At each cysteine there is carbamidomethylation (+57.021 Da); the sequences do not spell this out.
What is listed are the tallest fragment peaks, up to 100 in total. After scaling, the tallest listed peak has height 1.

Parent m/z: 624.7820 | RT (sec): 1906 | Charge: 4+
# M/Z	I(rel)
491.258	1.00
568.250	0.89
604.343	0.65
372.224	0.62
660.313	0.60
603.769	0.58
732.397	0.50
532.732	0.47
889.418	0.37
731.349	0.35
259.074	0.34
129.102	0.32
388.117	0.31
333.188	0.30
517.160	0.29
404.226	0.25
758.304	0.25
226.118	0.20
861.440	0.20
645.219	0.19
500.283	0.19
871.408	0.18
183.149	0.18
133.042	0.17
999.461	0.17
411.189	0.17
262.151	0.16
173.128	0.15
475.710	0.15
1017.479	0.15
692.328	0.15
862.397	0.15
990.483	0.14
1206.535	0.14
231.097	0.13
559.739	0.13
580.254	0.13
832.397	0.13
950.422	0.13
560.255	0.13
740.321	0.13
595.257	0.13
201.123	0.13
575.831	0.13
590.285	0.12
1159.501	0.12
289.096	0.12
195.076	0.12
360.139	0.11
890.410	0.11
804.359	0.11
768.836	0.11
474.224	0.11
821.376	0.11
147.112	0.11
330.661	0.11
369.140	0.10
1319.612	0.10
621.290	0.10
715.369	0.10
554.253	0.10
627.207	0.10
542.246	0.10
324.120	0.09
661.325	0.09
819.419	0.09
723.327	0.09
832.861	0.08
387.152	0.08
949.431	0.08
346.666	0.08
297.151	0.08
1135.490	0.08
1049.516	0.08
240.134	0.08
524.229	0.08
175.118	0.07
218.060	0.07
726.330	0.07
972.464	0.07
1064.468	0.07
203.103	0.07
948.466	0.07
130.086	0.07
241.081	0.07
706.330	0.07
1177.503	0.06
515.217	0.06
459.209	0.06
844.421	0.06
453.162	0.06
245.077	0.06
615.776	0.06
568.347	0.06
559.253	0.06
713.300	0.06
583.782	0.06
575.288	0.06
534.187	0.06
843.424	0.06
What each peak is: 568.25: b10++; 372.22: y3; 660.31: y6; 603.77: b11++; 532.73: b9++; 889.42: y9; 731.35: y7; 129.10: y1-H2O; 226.12: internal PQ; 500.28: y5; 871.41: y9-H2O; 133.04: imm C(cam); 999.46: y11-H2O; 411.19: b7++; 475.71: b8++; 1017.48: y11; 692.33: b6; 1206.54: b11; 559.74: b10-NH3++; 580.25: y12-H2O++; 832.40: y8; 950.42: b8; 740.32: b13++; 595.26: b11-NH3++; 1159.50: y12-H2O; 289.10: internal CGA; 804.36: b15++; 768.84: b14++; 474.22: b4; 821.38: b7; 147.11: y1; 330.66: y6++; 1319.61: b12; 621.29: b5; 832.86: b16++; 346.67: b6++; 1135.49: b10; 218.06: internal CG; 1064.47: b9; 130.09: y1-NH3; 1177.50: y12; 559.25: b10-H2O++
Sequences that fit:
  AHHQFAEENAALCGAGTACGAPQK, very strong, 99%
Calculated monoisotopic mass: 2495.1070 Da
Matched intensity: 49%
Protein match: Alveolin domain containing intermediate filament IMC6 (IMC6, S8F8Q1)
Position in protein: 347-370
Species: Toxoplasma gondii

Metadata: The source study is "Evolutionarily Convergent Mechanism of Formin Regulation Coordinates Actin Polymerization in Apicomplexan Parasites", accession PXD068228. Species: Toxoplasma gondii ME49. For digestion, trypsin was used. Tandem mass spectra were obtained on Orbitrap Eclipse.